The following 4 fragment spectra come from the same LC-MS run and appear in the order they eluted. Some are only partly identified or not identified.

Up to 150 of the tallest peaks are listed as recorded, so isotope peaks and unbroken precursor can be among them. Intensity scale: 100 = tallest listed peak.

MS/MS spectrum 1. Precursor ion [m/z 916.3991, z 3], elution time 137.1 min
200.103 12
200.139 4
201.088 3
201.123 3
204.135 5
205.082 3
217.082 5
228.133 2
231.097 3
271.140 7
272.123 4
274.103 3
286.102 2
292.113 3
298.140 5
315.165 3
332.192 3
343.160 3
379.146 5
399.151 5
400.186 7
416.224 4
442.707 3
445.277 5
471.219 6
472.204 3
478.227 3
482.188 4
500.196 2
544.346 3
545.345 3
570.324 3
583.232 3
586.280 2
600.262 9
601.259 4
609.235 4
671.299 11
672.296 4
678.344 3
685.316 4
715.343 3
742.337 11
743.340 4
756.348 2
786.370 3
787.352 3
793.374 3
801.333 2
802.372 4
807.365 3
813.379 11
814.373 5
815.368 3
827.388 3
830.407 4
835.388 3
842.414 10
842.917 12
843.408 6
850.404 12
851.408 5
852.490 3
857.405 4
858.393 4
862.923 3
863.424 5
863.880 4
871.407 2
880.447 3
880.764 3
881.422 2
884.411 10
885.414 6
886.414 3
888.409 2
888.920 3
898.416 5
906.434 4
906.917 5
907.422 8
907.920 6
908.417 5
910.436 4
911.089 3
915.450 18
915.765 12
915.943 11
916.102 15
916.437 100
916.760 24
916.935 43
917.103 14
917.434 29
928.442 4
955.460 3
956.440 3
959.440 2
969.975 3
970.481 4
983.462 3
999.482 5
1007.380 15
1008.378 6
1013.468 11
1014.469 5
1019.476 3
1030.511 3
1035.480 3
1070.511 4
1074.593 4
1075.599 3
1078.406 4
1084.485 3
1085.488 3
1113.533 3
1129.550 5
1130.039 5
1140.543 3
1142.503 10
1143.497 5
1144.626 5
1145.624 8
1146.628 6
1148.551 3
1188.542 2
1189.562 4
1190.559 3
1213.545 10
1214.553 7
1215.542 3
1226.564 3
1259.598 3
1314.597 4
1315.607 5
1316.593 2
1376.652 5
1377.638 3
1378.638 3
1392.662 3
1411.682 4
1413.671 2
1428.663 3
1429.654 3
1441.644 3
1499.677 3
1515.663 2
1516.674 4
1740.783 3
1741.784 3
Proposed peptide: [Carbamidomethyl]-AAAEAEAAAAAEAAKAEDAPDGETESSEG
Assignment confidence: moderate
Peaks accounted for: 1007.380: y10 | 200.103: b2 | 671.299: b7 | 813.379: b9 | 742.337: b8 | 884.411: b10 | 600.262: b6 | 271.140: b3 | 400.186: b4 | 885.414: b10 M+1 | 471.219: b5 | 1008.378: y10 M+1 | 399.151: int(DAPD) | 379.146: y4 | 910.436: b20-18^2+ | 1078.406: y11 | 272.123: int(AAE) | 609.235: y6 | 743.340: b8 M+1 | 205.082: y2 | 292.113: y3 | 1226.564: b14 | 1085.488: b12 M+1 | 1084.485: b12 | 835.388: b18^2+ | 343.160: int(AAEA) | 886.414: b10 M+2 | 274.103: y3-18 | 500.196: int(PDGET)

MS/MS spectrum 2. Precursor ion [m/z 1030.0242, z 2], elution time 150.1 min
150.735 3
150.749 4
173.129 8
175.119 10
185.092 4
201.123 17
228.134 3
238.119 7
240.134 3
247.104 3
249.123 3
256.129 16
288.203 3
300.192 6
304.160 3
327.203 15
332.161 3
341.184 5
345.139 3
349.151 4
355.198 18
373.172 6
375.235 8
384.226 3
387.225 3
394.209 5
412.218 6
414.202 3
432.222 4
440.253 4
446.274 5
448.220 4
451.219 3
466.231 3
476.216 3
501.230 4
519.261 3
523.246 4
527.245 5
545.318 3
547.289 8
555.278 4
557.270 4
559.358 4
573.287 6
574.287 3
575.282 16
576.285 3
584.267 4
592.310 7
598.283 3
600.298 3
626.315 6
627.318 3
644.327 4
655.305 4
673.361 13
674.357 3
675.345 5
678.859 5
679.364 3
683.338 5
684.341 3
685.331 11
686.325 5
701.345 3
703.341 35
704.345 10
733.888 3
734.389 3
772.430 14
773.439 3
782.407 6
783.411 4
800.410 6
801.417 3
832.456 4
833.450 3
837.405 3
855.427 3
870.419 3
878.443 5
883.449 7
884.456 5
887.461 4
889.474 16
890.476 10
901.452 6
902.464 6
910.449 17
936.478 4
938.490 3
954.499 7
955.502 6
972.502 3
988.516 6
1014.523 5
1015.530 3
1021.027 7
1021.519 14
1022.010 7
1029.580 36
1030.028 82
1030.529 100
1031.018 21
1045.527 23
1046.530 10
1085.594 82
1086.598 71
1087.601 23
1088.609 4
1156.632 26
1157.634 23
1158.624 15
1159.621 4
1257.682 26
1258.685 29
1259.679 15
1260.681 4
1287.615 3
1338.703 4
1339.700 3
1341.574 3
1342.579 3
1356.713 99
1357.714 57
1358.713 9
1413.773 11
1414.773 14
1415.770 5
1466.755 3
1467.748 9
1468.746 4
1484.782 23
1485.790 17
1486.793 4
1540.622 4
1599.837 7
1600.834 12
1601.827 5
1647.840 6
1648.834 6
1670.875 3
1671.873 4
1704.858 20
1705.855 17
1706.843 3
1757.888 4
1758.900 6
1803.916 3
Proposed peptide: PSAVGYQPTLGTDVGALQER
Assignment confidence: very high
Peaks accounted for: 1030.529: precursor^2+ M+1 | 1356.713: y13 | 1030.028: precursor^2+ | 1357.714: y13 M+1 | 703.341: b7 | 1484.782: y14 | 1045.527: y10 | 1704.858: y16 | 355.198: b4 | 1485.790: y14 M+1 | 1705.855: y16 M+1 | 256.129: b3 | 575.282: b6 | 327.203: a4 | 1021.519: precursor-17^2+ | 772.430: y7 | 673.361: y6 | 685.331: b7-18 | 704.345: b7 M+1 | 1046.530: y10 M+1 | 175.119: y1 | 1358.713: y13 M+2 | 1467.748: y14-17 | 547.289: a6 | 1021.027: precursor-18^2+ | 238.119: b3-18 | 901.452: b9 | 1647.840: y15 | 988.516: y9 | 412.218: b5 | 373.172: int(GTDV) | 1648.834: y15 M+1 | 1014.523: b10 | 678.859: y13^2+ | 394.209: b5-18 | 675.345: a7 | 185.092: b2 | 887.461: y8 | 432.222: y3 | 448.220: int(VGYQ) | 1468.746: y14-17 M+1 | 440.253: int(QPTL) | 1486.793: y14 M+2 | 557.270: b6-18 | 349.151: int(GYQ) | 1338.703: y13-18 | 228.134: a3 | 576.285: b6 M+1 | 773.439: y7 M+1 | 1287.615: b13 | 679.364: y13^2+ M+1 | 384.226: a5 | 1015.530: b10 M+1 | 972.502: y19-18^2+ | 1803.916: y17 | 1339.700: y13-18 M+1 | 1466.755: y14-18 | 733.888: y14-18^2+ | 304.160: y2 | 734.389: y14-18^2+ M+1

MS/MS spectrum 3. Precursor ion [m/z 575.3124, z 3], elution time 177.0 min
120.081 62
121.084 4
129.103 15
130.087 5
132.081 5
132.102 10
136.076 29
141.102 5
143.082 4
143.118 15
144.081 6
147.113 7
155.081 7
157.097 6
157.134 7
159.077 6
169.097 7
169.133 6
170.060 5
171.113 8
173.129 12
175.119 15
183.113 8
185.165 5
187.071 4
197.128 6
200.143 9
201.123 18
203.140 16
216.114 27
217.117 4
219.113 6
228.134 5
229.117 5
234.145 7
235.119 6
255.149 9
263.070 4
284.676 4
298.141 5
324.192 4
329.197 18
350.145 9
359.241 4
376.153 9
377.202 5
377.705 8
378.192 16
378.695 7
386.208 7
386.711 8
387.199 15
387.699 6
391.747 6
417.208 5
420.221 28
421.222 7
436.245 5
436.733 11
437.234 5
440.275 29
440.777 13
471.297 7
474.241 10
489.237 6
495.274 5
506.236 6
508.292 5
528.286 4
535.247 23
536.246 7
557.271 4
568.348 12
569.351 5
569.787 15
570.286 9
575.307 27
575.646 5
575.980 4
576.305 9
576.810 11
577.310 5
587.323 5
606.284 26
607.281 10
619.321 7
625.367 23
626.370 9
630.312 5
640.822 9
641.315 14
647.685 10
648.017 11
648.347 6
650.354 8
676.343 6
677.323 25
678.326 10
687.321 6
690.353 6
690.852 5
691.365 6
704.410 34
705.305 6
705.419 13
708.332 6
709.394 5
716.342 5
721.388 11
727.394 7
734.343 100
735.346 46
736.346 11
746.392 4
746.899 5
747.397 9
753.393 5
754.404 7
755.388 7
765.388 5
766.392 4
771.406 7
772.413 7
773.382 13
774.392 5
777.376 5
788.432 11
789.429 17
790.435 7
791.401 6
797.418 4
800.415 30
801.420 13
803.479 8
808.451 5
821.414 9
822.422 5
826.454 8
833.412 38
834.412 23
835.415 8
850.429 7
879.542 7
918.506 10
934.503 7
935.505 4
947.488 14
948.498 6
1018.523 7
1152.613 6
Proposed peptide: GDALDHVLLYGPPGLGK at M+2
Assignment confidence: high
Peaks accounted for: 136.076: immonium Y | 625.367: y7 | 789.429: y8 M+1 | 129.103: y1-18 | 568.348: y6 | 788.432: y8 | 821.414: b8 | 626.370: y7 M+1 | 386.711: y8-17^2+ M+1 | 772.413: y8-17 M+1 | 934.503: b9 | 771.406: y8-17 | 790.435: y8 M+2 | 147.113: y1 | 386.208: y8-17^2+ | 471.297: y5 | 708.332: b7 | 822.422: b8 M+1 | 569.351: y6 M+1 | 130.087: y1-17 | 284.676: y6^2+ | 935.505: b9 M+1

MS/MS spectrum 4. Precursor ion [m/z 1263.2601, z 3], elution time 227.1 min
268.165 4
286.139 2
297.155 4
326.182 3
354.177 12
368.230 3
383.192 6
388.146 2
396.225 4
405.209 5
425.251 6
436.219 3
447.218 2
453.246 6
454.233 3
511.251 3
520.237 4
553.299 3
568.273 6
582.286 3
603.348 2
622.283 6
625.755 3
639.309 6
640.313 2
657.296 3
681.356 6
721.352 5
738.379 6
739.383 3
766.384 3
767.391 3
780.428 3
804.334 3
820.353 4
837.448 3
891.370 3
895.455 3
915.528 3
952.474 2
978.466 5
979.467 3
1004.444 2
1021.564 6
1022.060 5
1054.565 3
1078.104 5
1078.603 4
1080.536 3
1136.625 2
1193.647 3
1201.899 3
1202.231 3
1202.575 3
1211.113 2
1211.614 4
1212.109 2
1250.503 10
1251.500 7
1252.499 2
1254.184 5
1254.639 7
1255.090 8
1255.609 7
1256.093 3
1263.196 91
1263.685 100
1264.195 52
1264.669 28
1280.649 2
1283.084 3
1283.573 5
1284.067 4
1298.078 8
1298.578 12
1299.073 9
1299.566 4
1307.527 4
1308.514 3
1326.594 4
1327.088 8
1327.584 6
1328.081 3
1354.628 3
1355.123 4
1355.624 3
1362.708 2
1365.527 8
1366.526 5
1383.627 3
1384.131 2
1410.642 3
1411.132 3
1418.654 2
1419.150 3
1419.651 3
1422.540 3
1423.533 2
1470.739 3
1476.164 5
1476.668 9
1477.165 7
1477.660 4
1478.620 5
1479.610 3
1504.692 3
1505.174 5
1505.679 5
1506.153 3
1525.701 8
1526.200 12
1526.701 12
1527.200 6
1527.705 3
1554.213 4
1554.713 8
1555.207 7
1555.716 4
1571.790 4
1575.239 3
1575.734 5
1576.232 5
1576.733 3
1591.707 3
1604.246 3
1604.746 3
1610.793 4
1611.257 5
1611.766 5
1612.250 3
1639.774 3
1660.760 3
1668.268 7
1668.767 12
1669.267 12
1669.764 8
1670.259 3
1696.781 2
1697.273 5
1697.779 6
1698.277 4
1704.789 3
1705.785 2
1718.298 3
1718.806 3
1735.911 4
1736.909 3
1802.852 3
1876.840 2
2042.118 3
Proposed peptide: [Carbamidomethyl]-AGPAVDAVVDQISPYLEEGDLLIDGGNSDYHDTER
Assignment confidence: low
Peaks accounted for: 1526.200: y27^2+ M+1 | 354.177: b4 | 1298.578: y23^2+ M+1 | 1669.267: y30^2+ M+2 | 1526.701: y27^2+ M+2 | 1668.767: y30^2+ M+1 | 1250.503: y11 | 1299.073: y23^2+ M+2 | 1476.668: y26^2+ M+1 | 1365.527: y12 | 1298.078: y23^2+ | 1669.764: y30^2+ M+3 | 1525.701: y27^2+ | 1477.165: y26^2+ M+2 | 1251.500: y11 M+1 | 1668.268: y30^2+ | 738.379: b8 | 639.309: b7 | 1527.200: y27^2+ M+3 | 383.192: int(PAVD) | 453.246: b5 | 425.251: a5 | 568.273: b6 | 1476.164: y26^2+ | 1575.734: y28^2+ M+1 | 1366.526: y12 M+1 | 1478.620: y13 | 405.209: y3 | 1576.232: y28^2+ M+2 | 1299.566: y23^2+ M+3 | 1477.660: y26^2+ M+3 | 520.237: y4 | 820.353: y6 | 268.165: int(PAV) | 1355.123: y24^2+ M+1 | 625.755: y11^2+ | 1479.610: y13 M+1 | 553.299: int(PAVDAV) | 1419.150: y25^2+ M+1 | 1576.733: y28^2+ M+3 | 837.448: b9 | 1575.239: y28^2+ | 1355.624: y24^2+ M+2 | 1419.651: y25^2+ M+2 | 657.296: y5 | 454.233: int(PAVDA) | 1591.707: y14 | 1080.536: b11 | 1704.789: y15 | 739.383: b8 M+1 | 1354.628: y24^2+ | 326.182: a4 | 1252.499: y11 M+2 | 1418.654: y25^2+ | 1705.785: y15 M+1 | 1876.840: y17 | 952.474: b10 | 286.139: int(AVD) | 640.313: b7 M+1 | 1280.649: b13

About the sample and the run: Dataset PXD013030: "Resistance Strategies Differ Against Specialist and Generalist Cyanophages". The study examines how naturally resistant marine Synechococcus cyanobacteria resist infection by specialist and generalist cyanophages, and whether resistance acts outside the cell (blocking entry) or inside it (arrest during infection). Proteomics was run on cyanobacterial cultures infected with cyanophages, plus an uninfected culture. The sample: organism: Synechococcus; treatment: cyanophage infection. Digested with trypsin. Spectra were recorded on Q Exactive using HCD fragmentation.